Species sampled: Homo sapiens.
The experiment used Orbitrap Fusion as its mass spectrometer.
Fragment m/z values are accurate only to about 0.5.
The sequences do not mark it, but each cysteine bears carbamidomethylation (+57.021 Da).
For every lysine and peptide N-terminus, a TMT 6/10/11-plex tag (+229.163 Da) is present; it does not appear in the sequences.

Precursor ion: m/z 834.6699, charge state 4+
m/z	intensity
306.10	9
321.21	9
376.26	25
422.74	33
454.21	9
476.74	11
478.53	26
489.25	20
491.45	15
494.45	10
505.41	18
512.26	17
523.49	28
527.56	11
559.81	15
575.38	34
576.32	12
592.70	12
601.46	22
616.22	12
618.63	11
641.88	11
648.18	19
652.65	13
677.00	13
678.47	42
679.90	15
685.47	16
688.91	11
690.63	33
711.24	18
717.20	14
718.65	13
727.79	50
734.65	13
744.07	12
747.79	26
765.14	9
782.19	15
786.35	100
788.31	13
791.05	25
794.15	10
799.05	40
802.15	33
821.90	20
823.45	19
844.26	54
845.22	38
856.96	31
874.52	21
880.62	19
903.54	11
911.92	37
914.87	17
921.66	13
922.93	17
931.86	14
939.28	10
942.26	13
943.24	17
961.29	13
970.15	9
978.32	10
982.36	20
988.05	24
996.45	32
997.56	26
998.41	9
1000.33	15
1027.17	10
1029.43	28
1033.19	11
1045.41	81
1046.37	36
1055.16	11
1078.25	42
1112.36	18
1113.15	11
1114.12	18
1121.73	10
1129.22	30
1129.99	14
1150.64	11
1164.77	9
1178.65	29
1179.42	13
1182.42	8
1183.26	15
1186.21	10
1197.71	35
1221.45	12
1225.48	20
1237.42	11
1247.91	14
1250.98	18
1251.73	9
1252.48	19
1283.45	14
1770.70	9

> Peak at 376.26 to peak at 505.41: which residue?
Taking the difference yields 129.15, in agreement with glutamate (E), residue mass 129.04.

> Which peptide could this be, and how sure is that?
LEQGEPLWTLEDEIHS(ph)PAHPEIEK (very strong)

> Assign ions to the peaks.
376.26 (y1), 422.74 (y5^2), 454.21 (b2-H2O), 491.45 (y6^2), 505.41 (y2), 575.38 (y8^2), 678.47 (y10-H3PO4^2), 786.35 (b5), 844.26 (y5), 856.96 (y13-H3PO4^2), 911.92 (b22-H3PO4^3), 942.26 (b14^2), 996.45 (b7), 997.56 (b7 isotope), 1027.17 (y15^2), 1045.41 (b16-H3PO4^2), 1121.73 (y17-H3PO4^2), 1129.22 (b18-H3PO4^2), 1182.42 (b8), 1197.71 (b19-H3PO4^2), 1283.45 (b9)

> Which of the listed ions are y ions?
y1, y2, y5, y6, y8 and y15.

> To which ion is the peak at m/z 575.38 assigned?
Assignment for m/z 575.38: y8^2, i.e. the last 8 residues (PAHPEIEK), charge 2+.

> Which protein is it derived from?
Zinc finger protein 649 (ZNF649, Q9BS31), residues 60 to 83.